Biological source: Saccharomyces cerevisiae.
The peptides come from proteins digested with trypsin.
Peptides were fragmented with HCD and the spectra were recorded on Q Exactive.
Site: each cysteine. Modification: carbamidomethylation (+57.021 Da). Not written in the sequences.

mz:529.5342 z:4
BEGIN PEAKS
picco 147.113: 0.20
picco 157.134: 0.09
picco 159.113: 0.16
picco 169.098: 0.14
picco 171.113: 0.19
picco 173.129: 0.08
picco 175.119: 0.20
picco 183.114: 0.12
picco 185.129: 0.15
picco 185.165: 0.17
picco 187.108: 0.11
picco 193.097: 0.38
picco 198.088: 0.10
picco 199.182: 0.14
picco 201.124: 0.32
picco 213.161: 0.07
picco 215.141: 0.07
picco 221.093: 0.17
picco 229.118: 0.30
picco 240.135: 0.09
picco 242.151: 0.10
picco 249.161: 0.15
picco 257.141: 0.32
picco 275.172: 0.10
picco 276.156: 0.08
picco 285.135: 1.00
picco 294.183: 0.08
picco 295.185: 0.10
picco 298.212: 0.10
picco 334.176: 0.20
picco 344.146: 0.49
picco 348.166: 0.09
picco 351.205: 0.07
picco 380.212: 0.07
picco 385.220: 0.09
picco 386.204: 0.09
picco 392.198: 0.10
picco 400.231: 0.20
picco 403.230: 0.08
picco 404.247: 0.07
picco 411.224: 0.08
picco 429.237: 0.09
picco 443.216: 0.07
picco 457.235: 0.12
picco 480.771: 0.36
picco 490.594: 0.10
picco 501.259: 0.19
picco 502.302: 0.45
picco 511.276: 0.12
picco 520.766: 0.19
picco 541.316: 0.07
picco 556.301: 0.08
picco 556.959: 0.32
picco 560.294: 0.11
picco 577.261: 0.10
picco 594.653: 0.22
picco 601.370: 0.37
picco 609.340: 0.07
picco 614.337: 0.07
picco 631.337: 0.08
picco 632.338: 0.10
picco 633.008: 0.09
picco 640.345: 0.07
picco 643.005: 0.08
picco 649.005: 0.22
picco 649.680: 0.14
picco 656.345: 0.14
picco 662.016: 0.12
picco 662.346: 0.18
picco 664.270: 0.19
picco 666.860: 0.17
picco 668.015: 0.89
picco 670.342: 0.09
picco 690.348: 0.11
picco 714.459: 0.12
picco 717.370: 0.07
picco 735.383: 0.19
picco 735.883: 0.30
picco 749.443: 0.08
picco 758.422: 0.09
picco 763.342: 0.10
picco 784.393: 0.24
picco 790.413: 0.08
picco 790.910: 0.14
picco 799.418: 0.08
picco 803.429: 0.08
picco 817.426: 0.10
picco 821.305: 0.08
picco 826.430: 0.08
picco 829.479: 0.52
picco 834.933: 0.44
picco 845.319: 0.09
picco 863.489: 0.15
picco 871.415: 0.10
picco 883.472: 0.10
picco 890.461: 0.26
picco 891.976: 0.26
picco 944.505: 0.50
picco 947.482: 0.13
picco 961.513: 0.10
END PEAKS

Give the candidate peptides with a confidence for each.
1) IGYIAQHALQHVNEHKEK (99%)

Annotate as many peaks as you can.
mz,ion
147.11,y1
276.16,y2
404.25,y3
541.32,y4
670.34,y5
784.39,y6
883.47,y7
631.34,y10^2+
666.86,y11^2+
735.38,y12^2+
490.59,y12^3+
799.42,y13^2+
834.93,y14^2+
556.96,y14^3+
594.65,y15^3+
649.01,y16^3+
668.02,y17^3+
501.26,y17^4+
171.11,b2
334.18,b3
790.41,y13-18^2+
790.91,y13-17^2+
826.43,y14-17^2+
735.88,y12^2+ isotope